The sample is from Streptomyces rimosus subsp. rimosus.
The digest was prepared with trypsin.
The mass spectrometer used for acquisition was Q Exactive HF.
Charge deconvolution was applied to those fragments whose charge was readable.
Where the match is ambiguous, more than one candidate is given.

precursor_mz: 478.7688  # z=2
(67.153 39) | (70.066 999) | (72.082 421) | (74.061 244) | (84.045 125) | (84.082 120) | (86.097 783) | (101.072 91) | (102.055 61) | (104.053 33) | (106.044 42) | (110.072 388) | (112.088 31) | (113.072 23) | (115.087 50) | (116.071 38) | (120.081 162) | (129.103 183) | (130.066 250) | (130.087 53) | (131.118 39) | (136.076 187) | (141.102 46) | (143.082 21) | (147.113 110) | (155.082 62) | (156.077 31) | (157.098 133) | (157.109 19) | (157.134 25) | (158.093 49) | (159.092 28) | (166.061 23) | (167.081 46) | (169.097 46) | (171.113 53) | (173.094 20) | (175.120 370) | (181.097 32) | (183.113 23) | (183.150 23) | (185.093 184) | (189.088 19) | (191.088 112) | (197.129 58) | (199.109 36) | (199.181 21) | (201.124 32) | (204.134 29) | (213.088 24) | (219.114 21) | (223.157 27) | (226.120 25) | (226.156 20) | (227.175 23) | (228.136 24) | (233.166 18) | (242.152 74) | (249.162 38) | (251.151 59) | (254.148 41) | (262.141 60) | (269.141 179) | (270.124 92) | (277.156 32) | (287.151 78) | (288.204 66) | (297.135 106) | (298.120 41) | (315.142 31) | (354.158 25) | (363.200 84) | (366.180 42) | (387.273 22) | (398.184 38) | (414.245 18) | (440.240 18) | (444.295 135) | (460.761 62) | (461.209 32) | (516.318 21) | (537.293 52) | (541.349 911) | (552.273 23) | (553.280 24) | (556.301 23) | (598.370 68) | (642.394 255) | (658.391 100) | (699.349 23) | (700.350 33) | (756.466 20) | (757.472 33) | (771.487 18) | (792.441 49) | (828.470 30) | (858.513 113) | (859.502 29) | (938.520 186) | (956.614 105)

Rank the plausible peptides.
QWTPGVLR 0.99

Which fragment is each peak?
175.120 y1 | 288.204 y2 | 387.273 y3 | 444.295 y4 | 541.349 y5 | 642.394 y6 | 828.470 y7 | 315.142 b2 | 157.109 y1-H2O | 158.093 y1-NH3 | 297.135 b2-H2O | 298.120 b2-NH3 | 398.184 b3-H2O | 101.072 a1 | 287.151 a2 | 129.103 internal GV-CO | 155.082 internal PG | 157.098 internal GV | 171.113 internal TP-CO | 181.097 internal TP-H2O | 199.109 internal TP | 70.066 imm. P | 72.082 imm. V | 74.061 imm. T | 84.045 imm. Q-NH3 | 86.097 imm. L/I | 112.088 imm. R-NH3 | 159.092 imm. W

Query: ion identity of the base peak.
Ion imm. P is the peak at m/z 70.066: the immonium ion of proline.

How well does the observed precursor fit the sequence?
Calculated m/z: 478.7693; error: -0.9 ppm.

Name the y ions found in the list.
y1, y2, y3, y4, y5, y6 and y7.

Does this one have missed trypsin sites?
It has none.